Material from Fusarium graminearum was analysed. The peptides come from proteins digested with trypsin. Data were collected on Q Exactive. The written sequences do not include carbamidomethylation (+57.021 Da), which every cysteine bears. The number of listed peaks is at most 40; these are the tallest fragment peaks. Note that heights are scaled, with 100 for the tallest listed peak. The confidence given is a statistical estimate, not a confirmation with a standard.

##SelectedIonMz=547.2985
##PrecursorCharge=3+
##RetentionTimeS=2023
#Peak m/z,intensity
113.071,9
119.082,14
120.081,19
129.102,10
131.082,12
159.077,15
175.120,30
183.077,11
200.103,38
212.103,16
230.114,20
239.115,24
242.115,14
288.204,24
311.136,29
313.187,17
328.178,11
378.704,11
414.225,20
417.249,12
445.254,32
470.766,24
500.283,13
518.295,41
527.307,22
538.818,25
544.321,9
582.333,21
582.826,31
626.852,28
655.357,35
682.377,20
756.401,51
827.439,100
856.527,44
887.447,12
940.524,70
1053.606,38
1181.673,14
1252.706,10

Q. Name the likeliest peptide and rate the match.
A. ASTQAQLLATHTLER 99%

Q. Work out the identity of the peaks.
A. y1 175.120 | y3 417.249 | y4 518.295 | y5 655.357 | y5 2+ 328.178 | y6 756.401 | y6 2+ 378.704 | y7 827.439 | y7 2+ 414.225 | y8 940.524 | y8 2+ 470.766 | y9 1053.606 | y9 2+ 527.307 | y10 1181.673 | y11 1252.706 | y11 2+ 626.852 | b2 159.077 | y4-H2O 500.283 | y10-H2O 2+ 582.333 | y10-NH3 2+ 582.826 | y12-NH3 2+ 682.377 | b3-H2O 242.115 | a2 131.082 | QA internal 200.103 | TQ-H2O internal 212.103 | TQ internal 230.114 | TH internal 239.115 | AQL internal 313.187

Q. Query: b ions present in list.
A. b2.